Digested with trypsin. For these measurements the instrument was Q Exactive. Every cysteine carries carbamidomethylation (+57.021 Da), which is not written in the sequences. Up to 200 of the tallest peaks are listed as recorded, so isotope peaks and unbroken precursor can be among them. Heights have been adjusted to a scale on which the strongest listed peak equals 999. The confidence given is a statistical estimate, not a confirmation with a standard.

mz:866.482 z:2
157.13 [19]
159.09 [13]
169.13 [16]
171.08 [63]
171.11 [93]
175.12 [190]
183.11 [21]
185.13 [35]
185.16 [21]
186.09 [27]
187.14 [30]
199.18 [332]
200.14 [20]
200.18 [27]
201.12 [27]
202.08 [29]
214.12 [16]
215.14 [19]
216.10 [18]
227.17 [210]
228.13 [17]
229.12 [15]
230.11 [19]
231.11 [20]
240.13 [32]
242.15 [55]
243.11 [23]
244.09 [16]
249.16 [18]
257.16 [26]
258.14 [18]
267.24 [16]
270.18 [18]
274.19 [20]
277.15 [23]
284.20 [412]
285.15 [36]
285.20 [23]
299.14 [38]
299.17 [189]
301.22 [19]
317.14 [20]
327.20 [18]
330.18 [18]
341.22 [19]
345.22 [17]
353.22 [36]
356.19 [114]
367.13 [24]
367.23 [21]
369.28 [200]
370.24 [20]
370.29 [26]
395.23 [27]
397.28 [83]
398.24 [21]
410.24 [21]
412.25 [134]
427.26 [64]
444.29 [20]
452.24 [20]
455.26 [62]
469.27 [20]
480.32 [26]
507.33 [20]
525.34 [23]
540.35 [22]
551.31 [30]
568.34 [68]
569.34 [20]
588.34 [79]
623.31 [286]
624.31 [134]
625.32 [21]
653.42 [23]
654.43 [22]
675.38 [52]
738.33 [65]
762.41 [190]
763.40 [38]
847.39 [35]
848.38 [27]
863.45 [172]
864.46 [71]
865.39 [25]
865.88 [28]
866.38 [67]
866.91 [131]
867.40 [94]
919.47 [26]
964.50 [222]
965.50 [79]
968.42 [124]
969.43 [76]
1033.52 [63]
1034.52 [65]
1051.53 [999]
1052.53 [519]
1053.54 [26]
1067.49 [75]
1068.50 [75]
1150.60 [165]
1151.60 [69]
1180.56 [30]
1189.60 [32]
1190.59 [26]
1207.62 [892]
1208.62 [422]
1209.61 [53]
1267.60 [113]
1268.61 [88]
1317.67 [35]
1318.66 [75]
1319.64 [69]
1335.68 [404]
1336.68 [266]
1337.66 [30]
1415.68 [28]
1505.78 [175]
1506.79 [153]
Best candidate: LIGLQGVSTTSSGSGLVR, 0.99
Modified residues: none
Calculated mass: 1730.9527 Da
Share of listed intensity explained: 73%
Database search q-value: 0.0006
Order not shown by the fragments: G13-S14, G15-L16
Labelled peaks: 175.12 is y1 +R; 274.19 is y2 +V; 444.29 is y4 +GL; 588.34 is y6 +GS; 675.38 is y7 +S; 762.41 is y8 +S; 863.45 is y9 +T; 964.50 is y10 +T; 1051.53 is y11 +S; 1150.60 is y12 +V; 1207.62 is y13 +G; 1335.68 is y14 +Q; 1505.78 is y16 +GL; 227.17 is b2 +LI; 284.20 is b3 +G; 397.28 is b4 +L; 525.34 is b5 +Q; 257.16 is y2-NH3; 370.24 is y3-NH3; 427.26 is y4-NH3; 1033.52 is y11-H2O; 1189.60 is y13-H2O; 1190.59 is y13-NH3; 1317.67 is y14-H2O; 1318.66 is y14-NH3; 507.33 is b5-H2O; 199.18 is a2; 369.28 is a4; 171.11 is IG internal; 186.09 is QG internal; 202.08 is GSG internal; 240.13 is SGL-H2O internal; 242.15 is LQ internal; 258.14 is SGL internal; 270.18 is GLV internal; 285.15 is QGV internal; 299.17 is GLQ internal; 356.19 is GLQG internal; 398.24 is LQGV internal; 412.25 is IGLQ internal; 200.18 is a2 M+1; 285.20 is b3 M+1; 370.29 is a4 M+1; 864.46 is y9 M+1; 965.50 is y10 M+1; 1034.52 is y11-H2O M+1; 1052.53 is y11 M+1; 1151.60 is y12 M+1; 1208.62 is y13 M+1; 1336.68 is y14 M+1; 1506.79 is y16 M+1